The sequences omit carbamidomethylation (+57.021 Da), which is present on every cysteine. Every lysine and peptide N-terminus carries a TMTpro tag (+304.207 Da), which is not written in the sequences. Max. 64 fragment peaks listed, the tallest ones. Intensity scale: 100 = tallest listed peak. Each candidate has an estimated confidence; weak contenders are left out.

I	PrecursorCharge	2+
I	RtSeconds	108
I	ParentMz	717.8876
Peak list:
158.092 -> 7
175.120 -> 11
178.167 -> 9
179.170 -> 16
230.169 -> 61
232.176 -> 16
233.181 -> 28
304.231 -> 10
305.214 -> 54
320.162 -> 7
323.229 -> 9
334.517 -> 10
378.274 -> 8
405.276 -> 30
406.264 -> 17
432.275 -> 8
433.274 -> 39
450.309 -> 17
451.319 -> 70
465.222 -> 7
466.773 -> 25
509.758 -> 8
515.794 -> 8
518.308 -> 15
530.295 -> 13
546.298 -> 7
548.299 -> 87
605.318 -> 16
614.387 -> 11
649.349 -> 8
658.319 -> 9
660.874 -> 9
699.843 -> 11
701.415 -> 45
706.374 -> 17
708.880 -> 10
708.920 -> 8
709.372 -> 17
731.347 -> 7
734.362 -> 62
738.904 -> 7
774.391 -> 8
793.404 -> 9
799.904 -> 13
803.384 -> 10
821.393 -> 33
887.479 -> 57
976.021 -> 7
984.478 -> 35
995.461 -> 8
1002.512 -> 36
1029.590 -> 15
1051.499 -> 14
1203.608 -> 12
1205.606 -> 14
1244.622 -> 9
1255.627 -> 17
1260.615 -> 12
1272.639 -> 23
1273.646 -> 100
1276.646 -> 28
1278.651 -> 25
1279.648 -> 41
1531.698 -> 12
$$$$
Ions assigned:
451.319	y1 +K
614.387	y2 +Y
701.415	y3 +S
887.479	y5 +GE
1002.512	y6 +D
433.274	b1 +Q
548.299	b2 +D
605.318	b3 +G
734.362	b4 +E
821.393	b5 +S
530.295	b2-18
803.384	b5-18
405.276	a1
793.404	a5
708.880	precursor-18^2
709.372	precursor-17^2
305.214	tag ion
Top hit: QDGESYK (99%)
Formula: C50[13C]14H101N11[15N]4O21
Calculated mass: 1433.7648 Da
Mass error: -2.9 ppm
Intensity explained: 44%
Backbone bonds with an ion: 6 of 6
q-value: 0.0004
Source protein: Junctional adhesion molecule C (JAM3, Q9BX67)
Taxon: Homo sapiens
Precursor neutral mass: 1433.761 Da

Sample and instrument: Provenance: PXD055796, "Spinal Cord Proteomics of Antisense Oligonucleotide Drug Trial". Derived from Homo sapiens. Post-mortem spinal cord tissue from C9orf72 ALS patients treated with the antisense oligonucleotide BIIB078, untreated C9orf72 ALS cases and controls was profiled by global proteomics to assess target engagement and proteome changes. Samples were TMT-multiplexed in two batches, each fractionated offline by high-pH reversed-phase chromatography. Sample details: run type: fraction series; material: spinal cord tissue; extract: high-pH reversed-phase peptide fraction; fraction: 56. Peptides were generated by digestion with trypsin. Spectra were recorded on Orbitrap Astral using HCD fragmentation.